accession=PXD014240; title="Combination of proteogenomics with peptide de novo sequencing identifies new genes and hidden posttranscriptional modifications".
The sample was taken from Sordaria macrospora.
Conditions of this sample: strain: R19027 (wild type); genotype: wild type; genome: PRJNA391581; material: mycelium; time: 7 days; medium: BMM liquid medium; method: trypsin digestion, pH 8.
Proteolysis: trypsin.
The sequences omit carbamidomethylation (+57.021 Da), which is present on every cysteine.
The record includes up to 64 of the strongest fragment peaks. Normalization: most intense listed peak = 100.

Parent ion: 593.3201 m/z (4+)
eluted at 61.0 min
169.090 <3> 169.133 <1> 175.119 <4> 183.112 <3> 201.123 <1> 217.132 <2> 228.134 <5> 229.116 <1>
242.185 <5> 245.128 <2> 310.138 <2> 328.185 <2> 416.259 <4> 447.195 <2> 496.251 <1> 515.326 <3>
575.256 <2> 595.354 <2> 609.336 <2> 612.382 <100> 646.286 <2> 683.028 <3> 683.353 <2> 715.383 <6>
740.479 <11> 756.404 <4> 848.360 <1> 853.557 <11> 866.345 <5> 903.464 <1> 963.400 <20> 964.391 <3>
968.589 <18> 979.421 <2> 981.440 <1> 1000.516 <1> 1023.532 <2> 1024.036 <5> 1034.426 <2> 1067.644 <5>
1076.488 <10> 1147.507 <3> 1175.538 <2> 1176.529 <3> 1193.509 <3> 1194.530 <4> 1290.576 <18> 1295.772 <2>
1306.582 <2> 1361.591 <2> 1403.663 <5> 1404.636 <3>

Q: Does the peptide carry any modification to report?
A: Nope.

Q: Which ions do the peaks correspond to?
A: 175.119 y1, 416.259 y3, 515.326 y4, 612.382 y5, 740.479 y6, 853.557 y7, 968.589 y8, 1067.644 y9, 1295.772 y11, 1023.532 y17^2, 228.134 b3, 595.354 y5-NH3, 201.123 internal-LD-CO, 229.116 internal-LD, 242.185 internal-LK, 310.138 internal-PPD, 328.185 internal-DLV, 447.195 internal-PPDH, 575.256 internal-PPDHQ

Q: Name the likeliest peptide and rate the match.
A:
* GVAPPDHQCLDLVDLKPVLQR (prob. 99%)

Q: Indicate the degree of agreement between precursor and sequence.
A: Theoretical m/z = 593.3204, thus error = -0.5 ppm.

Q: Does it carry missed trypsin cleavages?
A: No missed sites.